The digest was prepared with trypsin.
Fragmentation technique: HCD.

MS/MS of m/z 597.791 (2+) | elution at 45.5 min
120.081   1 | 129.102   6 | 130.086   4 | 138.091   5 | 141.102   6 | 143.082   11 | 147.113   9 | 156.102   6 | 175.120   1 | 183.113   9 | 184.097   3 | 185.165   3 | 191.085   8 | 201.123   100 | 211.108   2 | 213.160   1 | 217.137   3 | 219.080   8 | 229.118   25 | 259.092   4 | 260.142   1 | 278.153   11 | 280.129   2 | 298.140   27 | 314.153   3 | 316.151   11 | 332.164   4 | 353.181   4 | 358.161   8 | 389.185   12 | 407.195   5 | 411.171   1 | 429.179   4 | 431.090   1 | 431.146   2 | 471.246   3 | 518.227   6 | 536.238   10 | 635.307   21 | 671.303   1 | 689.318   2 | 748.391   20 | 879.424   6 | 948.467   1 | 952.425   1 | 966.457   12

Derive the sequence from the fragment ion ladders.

The 2+ precursor ion, m/z 597.791, has neutral mass 1193.567 Da.

y-ion series, C-terminus onward, starting at 19.018 (water plus a proton):
y1 147.113: +128.095 = K
y2 278.153: +131.040 = M
y3 407.195: +129.042 = E
y4 536.238: +129.043 = E
y5 635.307: +99.069 = V
y6 748.391: +113.084 = L/I
y7 879.424: +131.033 = M
y8 966.457: +87.033 = S
What remains between the final y ion and the whole peptide (MH+)? 228.12 = a gap, perhaps D + L/I, or E + V

b ladder (N-terminus first), start = proton (1.007):
b2 229.118: +228.111 = a gap, perhaps D + L/I, or E + V, or M + P
b3 316.151: +87.033 = S

Combined: [228.111]SMLVEEMK. These steps give only the mass of each gap. Mass does not tell L from I, so L stands for either.

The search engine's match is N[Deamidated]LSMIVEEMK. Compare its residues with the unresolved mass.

228.111 Da is N[Deamidated]L, whose residues add up to 228.111.
Whole peptide: calculated 1193.567 Da, measured 1193.567.

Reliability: 99%
Explained peaks: 201.123 (a2) | 298.140 (b3-H2O) | 229.118 (b2) | 635.307 (y5) | 748.391 (y6) | 966.457 (y8) | 389.185 (y3-H2O) | 316.151 (b3) | 278.153 (y2) | 536.238 (y4) | 147.113 (y1) | 219.080 (int SM) | 358.161 (int VEE) | 191.085 (int SM-CO) | 129.102 (y1-H2O) | 518.227 (y4-H2O) | 879.424 (y7) | 407.195 (y3) | 130.086 (y1-NH3) | 429.179 (b4-H2O) | 332.164 (int LSM) | 259.092 (int EE) | 314.153 (int LSM-H2O) | 471.246 (int IVEE) | 185.165 (int IV-CO) | 211.108 (b2-H2O) | 213.160 (int IV) | 260.142 (y2-H2O)